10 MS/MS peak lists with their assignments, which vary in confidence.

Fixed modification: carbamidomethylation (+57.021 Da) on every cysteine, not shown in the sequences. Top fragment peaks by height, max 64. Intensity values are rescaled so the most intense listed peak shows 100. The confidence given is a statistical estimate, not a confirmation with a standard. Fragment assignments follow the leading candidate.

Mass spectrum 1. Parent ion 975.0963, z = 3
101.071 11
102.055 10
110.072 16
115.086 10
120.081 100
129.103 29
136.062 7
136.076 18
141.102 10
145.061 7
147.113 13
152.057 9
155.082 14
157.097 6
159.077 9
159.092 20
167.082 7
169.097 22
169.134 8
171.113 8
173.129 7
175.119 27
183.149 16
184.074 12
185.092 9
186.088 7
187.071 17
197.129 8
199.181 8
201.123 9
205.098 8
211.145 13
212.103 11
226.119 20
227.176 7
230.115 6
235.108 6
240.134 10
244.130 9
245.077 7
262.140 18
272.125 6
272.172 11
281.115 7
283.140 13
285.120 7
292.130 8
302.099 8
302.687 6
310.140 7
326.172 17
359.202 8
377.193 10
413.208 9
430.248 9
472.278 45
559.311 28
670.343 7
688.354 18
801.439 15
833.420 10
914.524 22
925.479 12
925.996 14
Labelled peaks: 102.055 -> immonium E; 120.081 -> immonium F; 129.103 -> y1-H2O; 136.076 -> immonium Y; 147.113 -> y1; 235.108 -> b2; 244.130 -> y2-H2O; 262.140 -> y2; 272.125 -> int(DGV); 292.130 -> b3; 302.099 -> int(GED); 326.172 -> int(PLD); 472.278 -> y4; 559.311 -> y5; 670.343 -> y6-H2O; 688.354 -> y6; 801.439 -> y7; 914.524 -> y8
Best match: FSGTDLEYS(ph)DDELGEDGVLLESPLDK
Match probability: 0.40
Not ruled out: FSGT(ph)DLEYSDDELGEDGVLLESPLDK [0.35]; FSGTDLEY(ph)SDDELGEDGVLLESPLDK [0.15]
Localization is not certain.

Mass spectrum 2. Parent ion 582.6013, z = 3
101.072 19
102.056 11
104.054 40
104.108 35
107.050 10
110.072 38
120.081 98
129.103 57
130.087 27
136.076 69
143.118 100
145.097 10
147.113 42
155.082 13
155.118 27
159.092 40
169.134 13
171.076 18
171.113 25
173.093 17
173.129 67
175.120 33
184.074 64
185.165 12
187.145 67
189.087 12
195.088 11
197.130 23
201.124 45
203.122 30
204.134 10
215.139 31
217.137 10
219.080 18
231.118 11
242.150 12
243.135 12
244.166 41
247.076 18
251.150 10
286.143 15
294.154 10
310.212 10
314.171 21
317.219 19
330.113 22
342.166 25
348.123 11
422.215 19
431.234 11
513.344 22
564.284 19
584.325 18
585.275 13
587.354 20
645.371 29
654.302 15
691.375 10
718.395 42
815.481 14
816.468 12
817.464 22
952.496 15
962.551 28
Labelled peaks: 102.056 -> immonium E; 104.054 -> immonium M; 120.081 -> immonium F; 129.103 -> y1-H2O; 130.087 -> y1-NH3; 143.118 -> a2; 147.113 -> y1; 171.113 -> b2; 286.143 -> b3
Best match: GLDMATCTMKDVFEK
Match probability: 0.60
Not ruled out: nothing close

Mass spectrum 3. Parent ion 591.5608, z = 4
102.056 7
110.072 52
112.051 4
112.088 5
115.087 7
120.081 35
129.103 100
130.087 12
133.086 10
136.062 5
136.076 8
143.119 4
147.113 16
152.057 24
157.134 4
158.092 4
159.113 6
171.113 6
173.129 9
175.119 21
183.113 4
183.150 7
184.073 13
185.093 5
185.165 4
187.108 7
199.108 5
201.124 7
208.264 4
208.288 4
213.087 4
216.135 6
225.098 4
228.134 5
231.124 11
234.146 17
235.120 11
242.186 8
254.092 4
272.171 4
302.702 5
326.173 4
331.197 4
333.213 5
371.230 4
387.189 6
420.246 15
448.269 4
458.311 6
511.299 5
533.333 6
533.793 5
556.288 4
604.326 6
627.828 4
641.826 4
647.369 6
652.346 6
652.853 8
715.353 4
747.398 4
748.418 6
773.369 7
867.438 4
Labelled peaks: 102.056 -> immonium E; 110.072 -> immonium H; 120.081 -> immonium F; 129.103 -> y1-H2O; 130.087 -> y1-NH3; 147.113 -> y1; 216.135 -> y2-H2O; 234.146 -> y2; 242.186 -> b2; 333.213 -> y3; 371.230 -> b3; 420.246 -> y4; 533.333 -> y5; 641.826 -> b11++; 647.369 -> y6; 715.353 -> b12++; 748.418 -> y7
Best match: LKESVTENPHFFVSTNLSVSK
Match probability: 0.99
Not ruled out: nothing close
Calculated mass: 2362.2169 Da
Precursor error: -1.2 ppm

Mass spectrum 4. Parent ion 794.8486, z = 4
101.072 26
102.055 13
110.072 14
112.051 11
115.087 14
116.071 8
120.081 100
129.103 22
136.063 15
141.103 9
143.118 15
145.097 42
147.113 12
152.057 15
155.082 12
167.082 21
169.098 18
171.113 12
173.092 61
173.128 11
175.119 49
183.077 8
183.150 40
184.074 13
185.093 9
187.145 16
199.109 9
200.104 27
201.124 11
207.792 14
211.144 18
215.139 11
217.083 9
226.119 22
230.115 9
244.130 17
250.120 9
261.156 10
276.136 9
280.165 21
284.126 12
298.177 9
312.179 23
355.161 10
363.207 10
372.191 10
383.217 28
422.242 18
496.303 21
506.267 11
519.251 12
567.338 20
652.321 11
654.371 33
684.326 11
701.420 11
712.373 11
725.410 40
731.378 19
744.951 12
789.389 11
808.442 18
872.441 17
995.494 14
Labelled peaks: 101.072 -> immonium Q; 110.072 -> immonium H; 120.081 -> immonium F; 145.097 -> a2; 155.082 -> b2-H2O; 167.082 -> int(PS-H2O); 173.092 -> b2; 173.128 -> int(IS-CO); 175.119 -> y1; 183.150 -> int(PI-CO); 185.093 -> int(PS); 200.104 -> int(AQ); 201.124 -> int(IS); 211.144 -> int(PI); 226.119 -> b3-H2O; 230.115 -> int(ASA); 244.130 -> b3; 276.136 -> int(QF); 280.165 -> int(PIS-H2O); 298.177 -> int(PIS); 312.179 -> y2; 355.161 -> b4-NH3; 363.207 -> y7++; 372.191 -> b4; 383.217 -> y3; 496.303 -> y4; 519.251 -> b5; 567.338 -> y5; 652.321 -> y13-CH4SO++; 654.371 -> y6; 684.326 -> y13++; 725.410 -> y7; 789.389 -> y15++; 808.442 -> y8-CH4SO; 872.441 -> y8
Best match: TAAQFSVS(ph)PSTFQS(ph)PISSSSFM(ox)ASALAHR
Match probability: 0.55
Not ruled out: TAAQFSVS(ph)PS(ph)TFQSPISSSSFM(ox)ASALAHR [0.10]; TAAQFSVSPS(ph)TFQS(ph)PISSSSFM(ox)ASALAHR [0.05]; TAAQFS(ph)VSPSTFQS(ph)PISSSSFM(ox)ASALAHR [0.05]
Localization is not certain.

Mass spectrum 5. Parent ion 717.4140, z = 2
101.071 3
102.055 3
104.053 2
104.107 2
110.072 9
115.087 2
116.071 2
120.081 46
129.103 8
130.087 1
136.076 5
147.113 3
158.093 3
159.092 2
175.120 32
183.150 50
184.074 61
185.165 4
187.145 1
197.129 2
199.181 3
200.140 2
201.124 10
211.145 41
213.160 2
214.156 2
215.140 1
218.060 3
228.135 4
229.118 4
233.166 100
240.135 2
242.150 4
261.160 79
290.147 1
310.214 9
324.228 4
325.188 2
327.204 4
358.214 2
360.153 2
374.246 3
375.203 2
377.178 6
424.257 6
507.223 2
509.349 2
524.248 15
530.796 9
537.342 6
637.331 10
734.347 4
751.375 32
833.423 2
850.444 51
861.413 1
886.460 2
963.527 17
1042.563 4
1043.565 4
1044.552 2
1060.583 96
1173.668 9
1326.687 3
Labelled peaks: 120.081 -> immonium F; 158.093 -> y1-NH3; 175.120 -> y1; 183.150 -> int(LP-CO); 185.165 -> int(IV-CO); 200.140 -> int(NL-CO); 211.145 -> int(LP); 213.160 -> int(IV); 228.135 -> int(NL); 233.166 -> a2; 261.160 -> b2; 290.147 -> y2; 310.214 -> int(PIV); 324.228 -> int(LPI); 327.204 -> int(IVN); 358.214 -> int(FLP); 360.153 -> y3-NH3; 374.246 -> b3; 375.203 -> int(NLF); 377.178 -> y3; 424.257 -> int(PIVN); 507.223 -> y4-NH3; 524.248 -> y4; 530.796 -> y9++; 537.342 -> int(PIVNL); 637.331 -> y5; 734.347 -> y6-NH3; 751.375 -> y6; 833.423 -> y7-NH3; 850.444 -> y7; 963.527 -> y8; 1042.563 -> y9-H2O; 1043.565 -> y9-NH3; 1060.583 -> y9; 1173.668 -> y10
Best match: LFLPIVNLFSDR
Match probability: 0.99
Not ruled out: nothing close
Calculated mass: 1432.8078 Da
Precursor error: +3.9 ppm

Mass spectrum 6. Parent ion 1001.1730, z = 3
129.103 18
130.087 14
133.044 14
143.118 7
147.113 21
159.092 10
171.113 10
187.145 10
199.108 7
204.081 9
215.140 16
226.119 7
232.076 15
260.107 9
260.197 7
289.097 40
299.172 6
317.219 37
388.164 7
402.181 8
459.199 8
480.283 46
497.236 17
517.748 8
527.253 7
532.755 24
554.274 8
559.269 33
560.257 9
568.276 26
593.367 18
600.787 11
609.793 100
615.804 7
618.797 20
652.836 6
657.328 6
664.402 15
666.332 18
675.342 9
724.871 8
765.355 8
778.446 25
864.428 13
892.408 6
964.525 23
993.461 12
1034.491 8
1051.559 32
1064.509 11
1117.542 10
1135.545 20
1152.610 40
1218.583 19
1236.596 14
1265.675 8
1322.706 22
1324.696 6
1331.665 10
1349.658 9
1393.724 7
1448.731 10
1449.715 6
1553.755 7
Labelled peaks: 129.103 -> y1-H2O; 130.087 -> y1-NH3; 133.044 -> immonium C(cam); 147.113 -> y1; 159.092 -> immonium W; 171.113 -> a2; 187.145 -> int(TL-CO); 199.108 -> b2; 204.081 -> int(CA-CO); 215.140 -> int(TL); 232.076 -> int(CA); 260.107 -> int(VC); 260.197 -> y2; 289.097 -> int(CAG); 299.172 -> int(NAL); 317.219 -> y3; 388.164 -> int(SWN); 402.181 -> int(CAGL); 459.199 -> int(SWNA); 480.283 -> y4; 497.236 -> b9++; 532.755 -> b10++; 559.269 -> b11-H2O++; 568.276 -> b11++; 593.367 -> y5; 609.793 -> b12-H2O++; 618.797 -> b12++; 664.402 -> y6; 666.332 -> b13-H2O++; 675.342 -> b13++; 724.871 -> b14++; 765.355 -> b7; 778.446 -> y7; 864.428 -> b8; 964.525 -> y8; 993.461 -> b9; 1051.559 -> y9; 1064.509 -> b10; 1117.542 -> b11-H2O; 1135.545 -> b11; 1152.610 -> y10; 1218.583 -> b12-H2O; 1236.596 -> b12; 1265.675 -> y11; 1322.706 -> y12; 1331.665 -> b13-H2O; 1349.658 -> b13; 1393.724 -> y13; 1448.731 -> b14; 1553.755 -> y14
Best match: TPSNLDHVEAATLVCAGLTSWNALYGLK
Match probability: 0.99
Not ruled out: nothing close
Calculated mass: 3000.5015 Da
Precursor error: -1.4 ppm

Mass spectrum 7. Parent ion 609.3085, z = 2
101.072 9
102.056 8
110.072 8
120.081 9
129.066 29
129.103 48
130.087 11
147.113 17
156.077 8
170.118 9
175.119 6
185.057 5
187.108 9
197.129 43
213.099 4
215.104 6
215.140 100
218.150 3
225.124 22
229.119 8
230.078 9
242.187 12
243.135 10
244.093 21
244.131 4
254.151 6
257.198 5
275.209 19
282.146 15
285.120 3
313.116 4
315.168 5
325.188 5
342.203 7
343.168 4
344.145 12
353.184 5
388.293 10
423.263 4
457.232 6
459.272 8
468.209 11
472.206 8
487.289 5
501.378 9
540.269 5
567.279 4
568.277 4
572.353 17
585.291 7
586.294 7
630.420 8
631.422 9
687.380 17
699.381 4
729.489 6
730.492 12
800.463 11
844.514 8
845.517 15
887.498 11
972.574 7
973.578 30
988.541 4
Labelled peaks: 175.119 -> y1; 230.078 -> b2; 313.116 -> b3-H2O; 459.272 -> y4; 572.353 -> y5; 687.380 -> y6; 800.463 -> y7; 887.498 -> y8; 988.541 -> y9
Best match: DNTSLDLANVR
Match probability: 0.90
Not ruled out: nothing close
Calculated mass: 1216.6048 Da
Precursor error: -1.9 ppm

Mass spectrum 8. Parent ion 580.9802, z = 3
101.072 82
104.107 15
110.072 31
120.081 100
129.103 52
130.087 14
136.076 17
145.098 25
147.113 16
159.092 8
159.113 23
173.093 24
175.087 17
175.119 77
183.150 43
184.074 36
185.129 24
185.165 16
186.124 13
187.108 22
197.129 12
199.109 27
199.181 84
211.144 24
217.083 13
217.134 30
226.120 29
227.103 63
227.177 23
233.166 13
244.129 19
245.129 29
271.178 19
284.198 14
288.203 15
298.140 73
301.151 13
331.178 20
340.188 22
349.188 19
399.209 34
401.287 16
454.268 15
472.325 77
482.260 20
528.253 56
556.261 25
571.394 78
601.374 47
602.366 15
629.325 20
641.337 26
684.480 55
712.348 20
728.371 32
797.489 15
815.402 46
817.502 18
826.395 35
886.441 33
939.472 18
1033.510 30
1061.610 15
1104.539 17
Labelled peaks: 110.072 -> immonium H; 120.081 -> immonium F; 175.119 -> y1; 199.181 -> a2; 227.177 -> b2; 298.140 -> int(PEA); 340.188 -> int(LPE); 399.209 -> y3; 482.260 -> int(PEALA); 528.253 -> y4; 641.337 -> y5; 728.371 -> y6; 815.402 -> y7; 886.441 -> y8; 1033.510 -> y9; 1104.539 -> y10
Best match: LLPEALAFASSIESHR
Match probability: 0.99
Not ruled out: nothing close
Calculated mass: 1739.9206 Da
Precursor error: -1.1 ppm

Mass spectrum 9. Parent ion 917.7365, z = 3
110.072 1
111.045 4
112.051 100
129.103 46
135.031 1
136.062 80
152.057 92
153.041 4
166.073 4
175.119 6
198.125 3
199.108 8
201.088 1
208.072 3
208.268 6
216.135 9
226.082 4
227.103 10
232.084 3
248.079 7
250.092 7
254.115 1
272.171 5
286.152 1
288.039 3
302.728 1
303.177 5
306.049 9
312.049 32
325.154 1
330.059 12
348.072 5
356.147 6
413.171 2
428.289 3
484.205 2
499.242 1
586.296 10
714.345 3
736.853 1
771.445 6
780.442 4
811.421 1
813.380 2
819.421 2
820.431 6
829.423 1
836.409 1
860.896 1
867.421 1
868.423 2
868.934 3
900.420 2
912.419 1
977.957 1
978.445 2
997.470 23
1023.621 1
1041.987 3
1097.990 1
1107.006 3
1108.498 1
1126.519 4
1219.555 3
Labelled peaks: 175.119 -> y1; 198.125 -> b2-H2O; 199.108 -> b2-NH3; 216.135 -> b2; 286.152 -> y2-NH3; 303.177 -> y2; 499.242 -> y9++; 586.296 -> y5; 714.345 -> y6; 900.420 -> y8; 912.419 -> y18-H3PO4++; 977.957 -> y19-H3PO4++; 997.470 -> y9; 1041.987 -> y21-H3PO4++; 1108.498 -> y10-H2O; 1126.519 -> y10; 1219.555 -> y24-H3PO4++
Best match: SKPEEGAMSASGS(ph)PTKEPGEQPGEQR
Match probability: 0.55
Not ruled out: SKPEEGAMS(ph)ASGSPTKEPGEQPGEQR [0.10]; SKPEEGAMSASGSPT(ph)KEPGEQPGEQR [0.10]; SKPEEGAMSAS(ph)GSPTKEPGEQPGEQR [0.10]
Localization is not certain.

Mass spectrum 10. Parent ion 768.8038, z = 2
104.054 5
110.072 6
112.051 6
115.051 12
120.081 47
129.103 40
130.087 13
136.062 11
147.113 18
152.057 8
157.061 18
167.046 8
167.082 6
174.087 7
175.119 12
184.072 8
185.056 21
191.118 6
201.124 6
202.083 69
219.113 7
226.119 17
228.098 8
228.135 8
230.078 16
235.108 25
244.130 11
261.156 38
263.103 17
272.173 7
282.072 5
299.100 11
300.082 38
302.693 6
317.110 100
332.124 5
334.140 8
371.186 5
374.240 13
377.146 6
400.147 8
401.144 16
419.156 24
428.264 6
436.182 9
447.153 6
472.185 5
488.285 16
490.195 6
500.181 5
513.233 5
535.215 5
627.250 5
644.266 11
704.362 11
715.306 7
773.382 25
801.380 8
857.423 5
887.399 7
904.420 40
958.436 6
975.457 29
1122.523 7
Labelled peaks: 104.054 -> immonium M; 120.081 -> immonium F; 129.103 -> y1-H2O; 130.087 -> y1-NH3; 147.113 -> y1; 174.087 -> a2; 184.072 -> b2-H2O; 185.056 -> b2-NH3; 191.118 -> int(FA-CO); 202.083 -> b2; 219.113 -> int(FA); 228.135 -> int(NL); 230.078 -> int(ND); 235.108 -> int(DF-CO); 244.130 -> y2-NH3; 261.156 -> y2; 263.103 -> int(DF); 299.100 -> b3-H2O; 300.082 -> b3-NH3; 317.110 -> b3; 334.140 -> int(DFA); 374.240 -> y3; 377.146 -> int(NDF); 436.182 -> y7++; 447.153 -> b4-NH3; 488.285 -> y4; 535.215 -> b5; 704.362 -> y6; 773.382 -> y7-H3PO4; 904.420 -> y8-H3PO4; 975.457 -> y9-H3PO4; 1122.523 -> y10-H3PO4
Best match: SNDFAMS(ph)SENLNK
Match probability: 0.95
Not ruled out: nothing close
Calculated mass: 1535.5963 Da
Precursor error: -2.1 ppm

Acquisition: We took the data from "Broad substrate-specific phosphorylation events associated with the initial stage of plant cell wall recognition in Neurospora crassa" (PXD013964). The material is from Neurospora crassa. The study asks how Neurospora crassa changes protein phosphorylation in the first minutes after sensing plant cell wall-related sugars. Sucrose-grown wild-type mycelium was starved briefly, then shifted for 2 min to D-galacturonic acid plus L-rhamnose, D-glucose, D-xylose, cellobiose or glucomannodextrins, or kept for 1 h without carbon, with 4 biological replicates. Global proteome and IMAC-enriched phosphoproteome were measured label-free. Peptides were generated by digestion with trypsin. Spectra from Q Exactive.